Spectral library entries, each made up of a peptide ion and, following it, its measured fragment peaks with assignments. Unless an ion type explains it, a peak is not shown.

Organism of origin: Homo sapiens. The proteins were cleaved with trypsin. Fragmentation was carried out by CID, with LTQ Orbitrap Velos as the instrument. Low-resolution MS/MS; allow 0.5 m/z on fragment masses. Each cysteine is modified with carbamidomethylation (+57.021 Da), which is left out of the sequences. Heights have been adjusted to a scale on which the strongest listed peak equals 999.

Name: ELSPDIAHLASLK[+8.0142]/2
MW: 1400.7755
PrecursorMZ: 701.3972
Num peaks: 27
215.22 36 a2+
312.16 66 b3-H2O+
355.29 104 y3+
426.25 121 y4+
488.32 70 y9++
524.18 122 b5-H2O+
525.36 41 b5-H2O+ isotope
536.83 999 y10++
539.31 189 y5+
571.34 122 y11-H2O++
580.36 644 y11++
637.06 98 y12++
658.32 70 y6-H2O+
676.40 185 y6+
747.42 656 y7+
748.39 158 y7+ isotope
845.39 65 b8-H2O+
860.53 254 y8+
861.51 93 y8+ isotope
863.29 42 b8+
975.54 128 y9+
1029.38 103 b10-H2O+
1072.51 449 y10+
1073.53 186 y10+ isotope
1116.53 46 b11-H2O+
1159.57 153 y11+
1160.57 52 y11+ isotope
ID confidence: high

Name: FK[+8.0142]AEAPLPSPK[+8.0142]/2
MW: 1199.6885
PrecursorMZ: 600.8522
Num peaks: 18
284.24 186 b2+
337.26 68 b3-H2O+
355.28 105 b3+
418.27 107 y4-H2O+
436.27 184 y4+
549.26 84 y5+
555.25 233 b5+
646.37 452 y6+
647.36 164 y6+ isotope
717.45 381 y7+
718.40 111 y7+ isotope
765.39 104 b7+
828.46 74 y8-H2O+
846.50 349 y8+
847.45 177 y8+ isotope
917.50 999 y9+
918.46 523 y9+ isotope
949.61 69 b9+
ID confidence: high

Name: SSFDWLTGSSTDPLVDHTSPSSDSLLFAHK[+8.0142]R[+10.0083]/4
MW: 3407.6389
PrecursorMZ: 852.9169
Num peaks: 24
437.20 127 b4+
605.21 131 b5-H2O+
623.11 164 b5+
676.39 206 y5+
708.36 398 a6+
709.24 983 y19+++
718.31 115 b6-H2O+
731.93 158 y13++
736.29 149 b6+
789.55 173 y6+
790.55 87 y6+ isotope
809.38 283 a7+
810.25 629 y22+++
819.42 139 b7-H2O+
899.63 96 y16-H2O++
908.55 317 y16++
929.48 709 y26+++
958.22 84 y17++
981.50 112 b9+
1030.34 143 b29+++ or y28+++
1062.87 999 y19++
1120.78 121 y20++
1171.46 141 y21++
1286.78 110 y24++
ID confidence: high

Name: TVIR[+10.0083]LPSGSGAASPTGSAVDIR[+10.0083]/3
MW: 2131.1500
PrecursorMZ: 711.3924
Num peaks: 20
298.23 263 y2+
463.21 371 y9++ or b4-NH3+
525.30 330 b11++
560.74 464 b12++
593.50 114 b5+
604.02 617 b13++
727.37 242 y7+
828.40 250 y8+
860.48 146 b19++
907.41 122 y9-H2O+
917.90 145 b20++
921.42 160 b9+
925.40 999 y9+
926.47 335 y9+ isotope
978.52 114 b10+
1012.41 272 y10+
1013.59 115 y10+ isotope
1049.50 164 b11+
1120.48 181 b12+
1207.54 178 b13+
ID confidence: high